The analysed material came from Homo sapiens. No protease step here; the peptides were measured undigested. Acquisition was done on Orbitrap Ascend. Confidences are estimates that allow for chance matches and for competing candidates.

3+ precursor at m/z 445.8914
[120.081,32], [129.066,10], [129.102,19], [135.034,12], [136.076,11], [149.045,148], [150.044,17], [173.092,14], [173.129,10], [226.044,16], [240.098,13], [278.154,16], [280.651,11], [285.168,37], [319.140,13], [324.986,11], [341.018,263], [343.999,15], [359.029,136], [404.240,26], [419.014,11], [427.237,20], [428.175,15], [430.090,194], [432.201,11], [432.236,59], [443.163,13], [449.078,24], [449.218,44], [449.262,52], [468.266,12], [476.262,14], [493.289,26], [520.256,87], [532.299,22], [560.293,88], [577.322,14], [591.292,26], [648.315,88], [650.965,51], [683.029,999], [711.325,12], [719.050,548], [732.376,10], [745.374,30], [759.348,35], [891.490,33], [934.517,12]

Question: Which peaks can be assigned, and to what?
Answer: 278.154: y2 +MK, 449.218: y4 +GN, 520.256: y5 +A, 591.292: y6 +A, 648.315: y7 +G, 285.168: b2 +RQ, 432.236: b3 +F, 560.293: b4 +Q, 280.651: b4++, 745.374: b6 +QG, 129.102: y1-H2O, 759.348: y8-NH3, 404.240: a3, 532.299: a4, 120.081: Imm-F

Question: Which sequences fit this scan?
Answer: RQFQQGAAGNMK
Match probability: 99%
Alternative assignments: nothing close

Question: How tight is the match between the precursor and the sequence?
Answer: That is an error of +0.8 ppm, since the calculated m/z is 445.8911.

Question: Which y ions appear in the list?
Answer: y2, y4, y5, y6 and y7.